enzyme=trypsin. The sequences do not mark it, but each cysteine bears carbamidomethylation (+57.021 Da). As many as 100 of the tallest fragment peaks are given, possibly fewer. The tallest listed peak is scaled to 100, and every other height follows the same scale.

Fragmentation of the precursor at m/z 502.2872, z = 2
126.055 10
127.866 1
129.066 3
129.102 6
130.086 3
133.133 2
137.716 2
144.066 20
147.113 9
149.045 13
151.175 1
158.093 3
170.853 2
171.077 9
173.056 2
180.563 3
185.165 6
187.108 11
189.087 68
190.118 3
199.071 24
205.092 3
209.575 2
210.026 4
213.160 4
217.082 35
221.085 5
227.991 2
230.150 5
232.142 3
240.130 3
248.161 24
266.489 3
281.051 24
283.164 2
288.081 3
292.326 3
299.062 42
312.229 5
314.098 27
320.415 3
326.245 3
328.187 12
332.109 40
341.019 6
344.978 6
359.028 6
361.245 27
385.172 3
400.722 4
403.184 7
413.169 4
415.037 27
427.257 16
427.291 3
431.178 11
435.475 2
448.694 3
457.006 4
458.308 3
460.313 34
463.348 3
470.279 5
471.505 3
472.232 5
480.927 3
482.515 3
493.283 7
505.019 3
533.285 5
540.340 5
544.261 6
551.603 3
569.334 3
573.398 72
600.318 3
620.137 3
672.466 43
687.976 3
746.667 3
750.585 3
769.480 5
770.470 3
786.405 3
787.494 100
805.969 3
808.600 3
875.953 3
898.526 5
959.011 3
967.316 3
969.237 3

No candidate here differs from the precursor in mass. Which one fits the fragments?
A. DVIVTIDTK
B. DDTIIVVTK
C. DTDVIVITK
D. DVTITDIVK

Candidate C: DTDVIVITK.

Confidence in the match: very strong, 99%
What each peak is: 129.10: y1-H2O | 130.09: y1-NH3 | 147.11: y1 | 185.17: internal-VI-CO | 189.09: a2 | 199.07: b2-H2O | 213.16: internal-VI | 217.08: b2 | 230.15: y2-H2O | 248.16: y2 | 312.23: internal-VIV | 314.10: b3-H2O | 326.25: internal-IVI | 328.19: internal-DVI | 332.11: b3 | 361.25: y3 | 403.18: a4 | 413.17: b4-H2O | 427.26: internal-DVIV | 427.29: internal-IVIT | 431.18: b4 | 460.31: y4 | 493.28: p-H2O++ | 544.26: b5 | 573.40: y5 | 672.47: y6 | 769.48: y7-H2O | 770.47: y7-NH3 | 787.49: y7